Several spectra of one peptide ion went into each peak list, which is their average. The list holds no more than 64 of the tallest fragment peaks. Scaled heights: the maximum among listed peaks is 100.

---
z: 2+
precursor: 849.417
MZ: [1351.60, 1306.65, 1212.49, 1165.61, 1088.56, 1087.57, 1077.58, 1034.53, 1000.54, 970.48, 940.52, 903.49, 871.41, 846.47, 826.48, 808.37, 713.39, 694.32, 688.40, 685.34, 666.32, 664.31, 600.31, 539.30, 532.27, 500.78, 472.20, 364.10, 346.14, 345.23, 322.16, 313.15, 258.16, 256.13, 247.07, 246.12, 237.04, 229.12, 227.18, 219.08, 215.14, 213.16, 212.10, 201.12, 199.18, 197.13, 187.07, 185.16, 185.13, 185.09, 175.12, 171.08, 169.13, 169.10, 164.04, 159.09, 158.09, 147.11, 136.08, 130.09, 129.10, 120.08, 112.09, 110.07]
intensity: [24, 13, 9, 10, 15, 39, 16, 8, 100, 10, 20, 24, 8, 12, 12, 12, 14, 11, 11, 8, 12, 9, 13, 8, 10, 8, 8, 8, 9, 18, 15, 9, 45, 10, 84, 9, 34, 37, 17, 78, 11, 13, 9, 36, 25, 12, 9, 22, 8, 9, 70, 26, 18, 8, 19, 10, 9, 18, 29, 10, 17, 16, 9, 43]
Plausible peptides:
1. DLVNDHNIIQVDM[+15.9949]R | probable, 90%
Formula: C70H116N22O25S
Monoisotopic mass: 1696.8203 Da
Backbone bonds with an ion: 6 of 13
From protein: Esterase YbfF (ybfF, P75736)
Location: 38-51
Taxon: Escherichia coli
What each peak is:
y1 +R 175.12
y2 +M[+15.9949] 322.16
y5 +QVD 664.31
b2 +DL 229.12
b6 694.32
b7 +N 808.37
b9 +II 1034.53
y1-NH3 158.09
y2-CH4SO 258.16
y5-CH4SO 600.31
y6-CH4SO 713.39
y7-CH4SO 826.48
y8-CH4SO 940.52
y9-CH4SO 1077.58
y11-CH4SO 1306.65
a2 201.12
a6 666.32
immonium H 110.07
immonium R-NH3 112.09

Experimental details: Sampled organism(s): Escherichia coli. Fragmentation technique: HCD.